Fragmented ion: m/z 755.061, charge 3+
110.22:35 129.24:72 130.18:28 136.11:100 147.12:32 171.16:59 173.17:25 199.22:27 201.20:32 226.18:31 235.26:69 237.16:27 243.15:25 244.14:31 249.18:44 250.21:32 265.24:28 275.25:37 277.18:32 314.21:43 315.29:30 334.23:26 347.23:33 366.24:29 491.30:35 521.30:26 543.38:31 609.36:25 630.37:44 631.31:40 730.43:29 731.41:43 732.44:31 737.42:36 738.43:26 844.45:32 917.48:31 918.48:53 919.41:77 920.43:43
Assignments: 136.11 Imm-Y, 147.12 y1, 171.16 a2, 199.22 b2, 334.23 a3, 543.38 b9++, 630.37 y6, 730.43 b6, 731.41 y7, 844.45 y8
Ranked matches:
1. VVYRPDINQGNYLTPTDVAK (very likely)
Mods: none | Formula: C101H159N27O32 | Monoisotopic mass: 2262.1644 Da | Intensity explained: 28% | Bond coverage: 7 of 19 | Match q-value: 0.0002 | Neutral mass: 2262.161 Da

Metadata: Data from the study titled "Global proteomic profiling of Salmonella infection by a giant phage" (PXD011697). The sample originates from Salmonella phage SPN3US. Sample details: material: cells; medium: M9CA medium with glucose. Peptides were generated by digestion with trypsin. The mass spectrometer used for acquisition was Orbitrap Fusion Lumos. Expect fragment mass errors of up to 0.5 m/z.